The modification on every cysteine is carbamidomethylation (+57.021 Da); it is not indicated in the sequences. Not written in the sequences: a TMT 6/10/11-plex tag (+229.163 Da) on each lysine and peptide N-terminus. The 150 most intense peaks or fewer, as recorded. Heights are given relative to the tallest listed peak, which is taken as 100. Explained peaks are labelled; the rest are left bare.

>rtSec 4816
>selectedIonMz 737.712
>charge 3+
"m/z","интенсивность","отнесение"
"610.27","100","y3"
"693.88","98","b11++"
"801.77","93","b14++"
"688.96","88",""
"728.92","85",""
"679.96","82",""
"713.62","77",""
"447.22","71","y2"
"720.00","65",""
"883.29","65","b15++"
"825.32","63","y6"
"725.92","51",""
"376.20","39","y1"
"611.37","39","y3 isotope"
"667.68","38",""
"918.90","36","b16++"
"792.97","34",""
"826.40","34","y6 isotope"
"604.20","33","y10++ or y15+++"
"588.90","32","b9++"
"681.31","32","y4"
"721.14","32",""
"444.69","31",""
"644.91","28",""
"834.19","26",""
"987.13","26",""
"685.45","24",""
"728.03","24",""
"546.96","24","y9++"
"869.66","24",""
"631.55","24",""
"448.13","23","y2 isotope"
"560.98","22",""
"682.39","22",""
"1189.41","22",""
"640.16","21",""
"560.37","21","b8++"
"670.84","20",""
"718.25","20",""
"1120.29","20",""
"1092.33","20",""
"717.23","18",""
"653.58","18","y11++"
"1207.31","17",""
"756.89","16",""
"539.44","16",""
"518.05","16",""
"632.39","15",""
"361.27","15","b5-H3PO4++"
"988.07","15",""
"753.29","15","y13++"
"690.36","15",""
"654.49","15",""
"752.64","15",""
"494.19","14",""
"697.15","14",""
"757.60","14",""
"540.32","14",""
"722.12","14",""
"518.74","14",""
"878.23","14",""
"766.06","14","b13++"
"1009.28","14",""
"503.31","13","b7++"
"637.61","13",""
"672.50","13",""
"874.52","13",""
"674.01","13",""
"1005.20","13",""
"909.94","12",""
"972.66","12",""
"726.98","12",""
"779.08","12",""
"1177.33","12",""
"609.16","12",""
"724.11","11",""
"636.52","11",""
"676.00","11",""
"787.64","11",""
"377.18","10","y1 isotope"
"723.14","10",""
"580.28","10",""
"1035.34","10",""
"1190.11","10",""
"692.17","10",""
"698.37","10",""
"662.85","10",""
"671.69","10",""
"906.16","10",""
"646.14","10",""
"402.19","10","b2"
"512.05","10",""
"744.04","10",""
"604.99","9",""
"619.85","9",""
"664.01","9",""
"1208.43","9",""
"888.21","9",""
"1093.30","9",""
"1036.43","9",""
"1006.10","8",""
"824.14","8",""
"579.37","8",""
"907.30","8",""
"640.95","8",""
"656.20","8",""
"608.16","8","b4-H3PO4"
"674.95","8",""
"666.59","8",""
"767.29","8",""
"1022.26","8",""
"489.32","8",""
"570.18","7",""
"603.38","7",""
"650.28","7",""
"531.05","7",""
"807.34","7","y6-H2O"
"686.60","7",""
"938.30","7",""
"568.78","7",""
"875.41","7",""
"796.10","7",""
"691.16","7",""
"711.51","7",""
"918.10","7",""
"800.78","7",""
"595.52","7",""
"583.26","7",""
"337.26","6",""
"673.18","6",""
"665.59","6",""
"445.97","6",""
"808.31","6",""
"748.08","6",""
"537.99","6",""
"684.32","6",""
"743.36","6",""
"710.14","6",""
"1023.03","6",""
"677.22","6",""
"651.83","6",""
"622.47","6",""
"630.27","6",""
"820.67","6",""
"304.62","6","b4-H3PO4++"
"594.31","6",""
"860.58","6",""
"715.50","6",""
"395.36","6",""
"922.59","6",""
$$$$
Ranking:
1. GDHS[Phospho]ISVNGPLSGAYAK, 0.70
2. GDHSIS[Phospho]VNGPLSGAYAK, 0.30
Localization is not certain.
Taxon: Mus musculus

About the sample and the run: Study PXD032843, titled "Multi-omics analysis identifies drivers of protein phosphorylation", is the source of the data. This sample is of Mus musculus origin. Sample conditions: strain: Collaborative Cross strains (mixed in multiplex); material: liver; treatment: fasted 6 hours; extract: Fe-NTA phosphopeptide enrichment; multiplexed samples: male and female mice of 58 Collaborative Cross strains plus pooled reference. The sample was digested using trypsin. The technique used to fragment the peptides was CID. Fragment m/z values are accurate only to about 0.5.